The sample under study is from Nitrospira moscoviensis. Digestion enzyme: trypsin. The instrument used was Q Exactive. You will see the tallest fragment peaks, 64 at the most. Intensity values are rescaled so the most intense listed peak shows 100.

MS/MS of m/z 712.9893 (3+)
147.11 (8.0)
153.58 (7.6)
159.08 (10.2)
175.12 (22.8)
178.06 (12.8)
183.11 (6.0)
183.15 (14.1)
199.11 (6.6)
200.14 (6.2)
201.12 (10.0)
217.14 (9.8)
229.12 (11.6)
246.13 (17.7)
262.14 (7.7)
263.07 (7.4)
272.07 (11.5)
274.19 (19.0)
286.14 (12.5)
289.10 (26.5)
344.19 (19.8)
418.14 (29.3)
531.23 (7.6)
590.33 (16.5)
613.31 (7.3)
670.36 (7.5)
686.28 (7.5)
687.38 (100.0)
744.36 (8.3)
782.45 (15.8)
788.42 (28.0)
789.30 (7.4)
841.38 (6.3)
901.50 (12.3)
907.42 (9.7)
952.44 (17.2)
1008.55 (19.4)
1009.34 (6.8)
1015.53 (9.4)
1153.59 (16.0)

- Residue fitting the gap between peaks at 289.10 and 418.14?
  Difference 129.04, in line with glutamate (E) (residue mass 129.04).

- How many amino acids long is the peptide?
  18 residues in total.

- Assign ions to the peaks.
  * 687.38 = y6
* 418.14 = b3
* 788.42 = y7
* 289.10 = b2
* 175.12 = y1
* 344.19 = y6²⁺
* 590.33 = y5
* 286.14 = internal-TPS
* 901.50 = y8
* 272.07 = b2-NH3
* 201.12 = internal-SL
* 531.23 = b4
* 670.36 = y6-NH3
* 263.07 = internal-M[Oxidation]D
* 199.11 = internal-TP
* 183.11 = internal-SL-H2O

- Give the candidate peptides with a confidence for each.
  1) C[Carbamidomethyl]QELEEM[Oxidation]DANLTPSSLQR | 0.99

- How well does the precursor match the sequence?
  Since the calculated m/z is 712.9894, the error works out to -0.1 ppm.

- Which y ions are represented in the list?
  y1, y5, y6, y7 and y8.

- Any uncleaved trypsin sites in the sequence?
  None.